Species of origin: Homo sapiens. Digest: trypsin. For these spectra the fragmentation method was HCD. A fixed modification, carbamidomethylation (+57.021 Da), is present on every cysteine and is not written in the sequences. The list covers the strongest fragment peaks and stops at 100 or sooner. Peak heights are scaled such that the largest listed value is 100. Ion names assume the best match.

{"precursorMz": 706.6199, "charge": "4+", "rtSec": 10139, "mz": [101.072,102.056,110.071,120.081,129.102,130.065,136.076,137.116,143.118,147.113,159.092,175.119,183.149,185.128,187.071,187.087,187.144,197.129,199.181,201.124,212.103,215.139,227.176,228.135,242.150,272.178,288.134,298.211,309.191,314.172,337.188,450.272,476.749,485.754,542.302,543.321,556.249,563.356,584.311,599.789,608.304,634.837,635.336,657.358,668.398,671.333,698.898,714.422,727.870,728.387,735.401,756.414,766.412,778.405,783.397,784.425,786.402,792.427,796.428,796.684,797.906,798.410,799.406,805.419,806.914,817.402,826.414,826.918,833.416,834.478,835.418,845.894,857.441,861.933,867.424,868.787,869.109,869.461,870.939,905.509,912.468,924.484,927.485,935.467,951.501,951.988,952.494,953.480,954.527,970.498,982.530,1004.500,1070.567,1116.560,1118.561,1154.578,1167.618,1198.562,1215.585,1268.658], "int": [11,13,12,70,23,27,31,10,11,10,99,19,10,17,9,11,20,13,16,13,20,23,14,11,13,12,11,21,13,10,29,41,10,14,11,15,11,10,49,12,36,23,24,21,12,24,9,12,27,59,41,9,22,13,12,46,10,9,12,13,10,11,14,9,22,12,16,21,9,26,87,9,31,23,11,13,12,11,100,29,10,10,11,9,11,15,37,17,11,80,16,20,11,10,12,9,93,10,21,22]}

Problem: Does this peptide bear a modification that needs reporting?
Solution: No, none.

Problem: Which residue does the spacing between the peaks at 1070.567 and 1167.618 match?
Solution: Gap 97.051: proline (P), residue mass 97.053.

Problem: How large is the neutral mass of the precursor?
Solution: It is 2822.450 Da, since (m/z − 1.00728) × 4 gives that value.

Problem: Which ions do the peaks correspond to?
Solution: y1 175.119, y6 799.406, y9 1070.567, y10 1167.618, y10^2+ 584.311, y12^2+ 727.870, y14^2+ 806.914, y15^2+ 835.418, y16^2+ 870.939, y17^2+ 927.485, b5 542.302, b7 784.425, b8 970.498, b8^2+ 485.754, b12 1268.658, b12^2+ 634.837, b14^2+ 778.405, y14-H2O^2+ 797.906, y14-NH3^2+ 798.410, y15-H2O^2+ 826.414, y15-NH3^2+ 826.918, y16-H2O^2+ 861.933, b7-H2O 766.412, b8-H2O 952.494, b8-NH3 953.480, b8-H2O^2+ 476.749, b17-NH3^2+ 912.468, b19-NH3^2+ 1004.500, a1 102.056, int(IA) 185.128, int(NL) 228.135, int(IAG) 242.150, int(TW) 288.134, imm(F) 120.081, imm(Y) 136.076, imm(W) 159.092, b12^2+ M+1 635.336

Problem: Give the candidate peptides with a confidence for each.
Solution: EAVKNLEWIAGGTWTPSALKFAYDR
Reliability: 0.99

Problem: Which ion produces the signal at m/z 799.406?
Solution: It is y6 at m/z 799.406: the last 6 residues (KFAYDR), charge 1+.

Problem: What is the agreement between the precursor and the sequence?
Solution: The m/z should be 706.6171 in theory, so the error is +4.0 ppm.

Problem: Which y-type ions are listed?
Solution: y1, y6, y9, y10, y12, y14, y15, y16 and y17.

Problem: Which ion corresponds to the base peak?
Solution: You are looking at y16^2+ at m/z 870.939, which corresponds to the last 16 residues (AGGTWTPSALKFAYDR), charge 2+.